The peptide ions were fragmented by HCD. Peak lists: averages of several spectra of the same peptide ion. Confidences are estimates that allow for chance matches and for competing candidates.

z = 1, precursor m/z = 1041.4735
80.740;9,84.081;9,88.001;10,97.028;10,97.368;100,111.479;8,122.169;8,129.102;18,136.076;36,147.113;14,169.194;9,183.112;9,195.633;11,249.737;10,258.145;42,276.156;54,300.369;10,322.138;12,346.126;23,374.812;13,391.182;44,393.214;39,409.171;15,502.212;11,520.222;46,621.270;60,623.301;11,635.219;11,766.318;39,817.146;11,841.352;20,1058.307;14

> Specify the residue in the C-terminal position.
It is lysine (K).

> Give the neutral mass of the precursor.
A neutral mass of 1040.466 Da follows from (m/z − 1.00728) × 1.

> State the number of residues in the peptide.
9 residues long.

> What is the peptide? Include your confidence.
LSGYTEDEK, probability 0.99

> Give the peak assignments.
84.081 immonium K-NH3
129.102 y1-H2O
136.076 immonium Y
147.113 y1
258.145 b3
276.156 y2
322.138 int(GYT)
346.126 int(TED)
391.182 y3
409.171 int(SGYT)
502.212 y4-H2O
520.222 y4
621.270 y5
766.318 b7
841.352 y7

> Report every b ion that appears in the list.
b3 and b7.